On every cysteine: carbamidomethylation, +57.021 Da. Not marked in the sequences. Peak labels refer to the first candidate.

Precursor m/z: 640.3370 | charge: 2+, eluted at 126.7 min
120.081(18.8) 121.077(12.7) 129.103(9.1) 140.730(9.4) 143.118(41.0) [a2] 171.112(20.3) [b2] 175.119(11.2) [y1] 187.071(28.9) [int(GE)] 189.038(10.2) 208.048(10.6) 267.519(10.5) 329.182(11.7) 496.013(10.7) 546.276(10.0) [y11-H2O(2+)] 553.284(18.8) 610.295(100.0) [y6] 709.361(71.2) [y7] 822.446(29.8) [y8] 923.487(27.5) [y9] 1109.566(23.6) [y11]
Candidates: {"GLGETLVGAYSGR": "99%"}
PTMs: none; Formula: C55H90N16O19; Monoisotopic mass: 1278.6568 Da; Precursor mass error: +2.1 ppm; Neutral mass: 1278.659 Da; Residues whose order the peaks leave open: G1-L2, G3-E4, G8-G12

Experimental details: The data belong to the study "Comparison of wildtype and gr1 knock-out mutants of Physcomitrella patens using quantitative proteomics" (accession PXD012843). Origin (species): Physcomitrium patens. Sample conditions: material: protonema; treatment: low light; mixed genotypes: wild type background (plastid roGFP2 sensor line) and gr1 knockout. Digestion: trypsin. Fragmentation: HCD; instrument: Q Exactive.